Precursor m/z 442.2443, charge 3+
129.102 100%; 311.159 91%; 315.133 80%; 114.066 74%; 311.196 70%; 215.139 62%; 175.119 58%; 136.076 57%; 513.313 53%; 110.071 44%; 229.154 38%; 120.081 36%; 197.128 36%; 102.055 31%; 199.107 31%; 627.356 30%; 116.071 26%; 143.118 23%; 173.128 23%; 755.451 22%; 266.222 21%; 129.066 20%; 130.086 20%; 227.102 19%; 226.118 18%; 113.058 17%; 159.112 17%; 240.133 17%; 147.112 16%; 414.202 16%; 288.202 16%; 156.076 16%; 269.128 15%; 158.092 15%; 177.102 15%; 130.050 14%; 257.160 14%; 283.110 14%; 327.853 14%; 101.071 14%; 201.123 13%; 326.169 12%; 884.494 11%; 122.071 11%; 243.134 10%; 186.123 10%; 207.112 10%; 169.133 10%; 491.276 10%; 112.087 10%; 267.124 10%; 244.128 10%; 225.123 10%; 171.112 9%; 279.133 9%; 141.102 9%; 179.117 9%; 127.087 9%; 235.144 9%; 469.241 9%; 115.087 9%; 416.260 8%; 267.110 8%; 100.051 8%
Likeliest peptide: EITPEKNPQLR
Certainty: 99%
Modifications: none
Monoisotopic mass: 1323.7147 Da
Intensity explained: 26%
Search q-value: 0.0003
Stretches of unproven order: E1-I2
Labelled peaks: a(2) (215.139) | y(1) (175.119) | y(4) (513.313) | a(1) (102.055) | y(5) (627.356) | y(6) (755.451) | y(2) (288.202) | y(1)-NH3 (158.092) | y(4)++ (257.160) | y(8)+++ (327.853) | immonium Q (101.071) | b(3)-H2O (326.169) | y(7) (884.494) | b(2) (243.134) | y(8)++ (491.276) | immonium R-NH3 (112.087) | b(2)-H2O (225.123) | internal PEKN (469.241) | y(3) (416.260)

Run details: The proteins underwent trypsin digestion.